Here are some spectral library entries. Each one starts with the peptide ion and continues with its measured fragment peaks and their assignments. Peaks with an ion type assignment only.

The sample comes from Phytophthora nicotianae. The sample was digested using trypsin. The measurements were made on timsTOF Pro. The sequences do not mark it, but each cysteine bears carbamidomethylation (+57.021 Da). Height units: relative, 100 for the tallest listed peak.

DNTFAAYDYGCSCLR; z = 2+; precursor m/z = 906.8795
313.117 / 13% b3-H2O | 331.126 / 16% b3 | 448.239 / 6% y3 | 460.188 / 23% b4-H2O | 478.199 / 7% b4
549.236 / 36% b5 | 602.268 / 10% b6-H2O | 603.250 / 34% b6-NH3 | 620.271 / 41% b6 | 668.276 / 6% y11 2+
695.295 / 18% y5 | 752.322 / 61% y6 | 765.332 / 18% b7-H2O | 766.305 / 6% b7-NH3 | 783.334 / 35% b7
792.353 / 6% y13 2+ | 881.326 / 9% b8-NH3 | 915.387 / 51% y7 | 1030.413 / 81% y8 | 1033.434 / 7% a9
1044.405 / 6% b9-NH3 | 1061.420 / 9% b9 | 1193.482 / 100% y9 | 1264.516 / 73% y10 | 1335.564 / 49% y11
1482.619 / 29% y12
How sure: confident

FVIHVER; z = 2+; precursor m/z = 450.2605
247.144 / 2% b2 | 304.164 / 3% y2 | 327.189 / 5% y5 2+ | 350.218 / 3% VIH internal | 403.231 / 17% y3
523.264 / 7% y4-NH3 | 540.292 / 75% y4 | 636.351 / 5% y5-NH3 | 653.376 / 100% y5 | 735.428 / 4% y6-NH3
752.445 / 20% y6 | 899.510 / 17% parent
How sure: confident

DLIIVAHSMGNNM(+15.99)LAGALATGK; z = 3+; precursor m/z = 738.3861
305.183 / 6% y3 | 342.205 / 11% b3 | 455.287 / 10% b4 | 576.298 / 5% b11 2+ | 617.360 / 64% y7
674.322 / 4% y14-NH3 2+ | 688.400 / 100% y8 | 801.484 / 46% y9 | 904.476 / 9% y19-CH4SO 2+ | 936.480 / 20% y19 2+
948.521 / 15% y10 | 980.527 / 17% b9 | 984.508 / 8% y20-NH3 2+ | 1037.533 / 12% b10 | 1062.550 / 6% y11
1151.597 / 6% b11 | 1216.604 / 6% y13-NH3 | 1265.649 / 46% b12 | 1412.666 / 94% b13 | 1595.807 / 6% y17-CH4SO
1636.786 / 7% b16-NH3 | 1653.833 / 6% b16 | 1659.795 / 16% y17 | 1741.853 / 7% y18-NH3 | 1758.886 / 56% y18
1853.927 / 11% y19-H2O | 1871.952 / 52% y19 | 1985.046 / 20% y20
How sure: confident

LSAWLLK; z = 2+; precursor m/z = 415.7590
260.198 / 3% y2 | 345.156 / 5% SAW internal | 371.209 / 2% AWL internal | 373.282 / 4% y3 | 440.234 / 1% b4-H2O
458.247 / 8% b4 | 543.332 / 2% a5 | 559.364 / 12% y4 | 571.325 / 5% b5 | 630.401 / 40% y5
699.429 / 2% y6-H2O | 717.432 / 100% y6
How sure: confident

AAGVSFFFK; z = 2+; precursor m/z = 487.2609
382.178 / 1% SFF internal | 441.254 / 7% y3 | 588.327 / 2% y4 | 675.355 / 43% y5 | 774.421 / 5% y6
814.432 / 1% y7-NH3 | 831.443 / 100% y7 | 902.485 / 11% y8
How sure: confident